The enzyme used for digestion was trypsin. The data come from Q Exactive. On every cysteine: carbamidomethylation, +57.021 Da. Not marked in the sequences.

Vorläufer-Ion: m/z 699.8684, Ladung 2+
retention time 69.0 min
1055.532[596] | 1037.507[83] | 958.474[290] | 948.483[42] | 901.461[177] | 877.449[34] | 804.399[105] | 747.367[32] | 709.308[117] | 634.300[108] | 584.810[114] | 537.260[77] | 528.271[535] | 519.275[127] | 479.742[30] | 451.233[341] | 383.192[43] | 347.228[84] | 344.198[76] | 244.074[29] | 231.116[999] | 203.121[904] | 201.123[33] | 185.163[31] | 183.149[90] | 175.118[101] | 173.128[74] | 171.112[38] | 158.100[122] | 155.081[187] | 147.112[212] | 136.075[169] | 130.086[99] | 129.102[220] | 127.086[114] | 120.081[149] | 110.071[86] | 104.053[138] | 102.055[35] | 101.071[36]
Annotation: 147.112 y1 | 958.474 y8 | 479.742 y8^2 | 1055.532 y9 | 528.271 y9^2 | 584.810 y10^2 | 231.116 b2 | 344.198 b3 | 129.102 y1-18 | 130.086 y1-17 | 1037.507 y9-18 | 203.121 a2 | 101.071 imm. Q | 104.053 imm. M | 110.071 imm. H
Likeliest peptide: VMLPM(+15.99)TQIAHNK
Posterior probability: 90%
Formula: C60H103N17O17S2
Precursor error: +4.5 ppm
Explained intensity: 64%
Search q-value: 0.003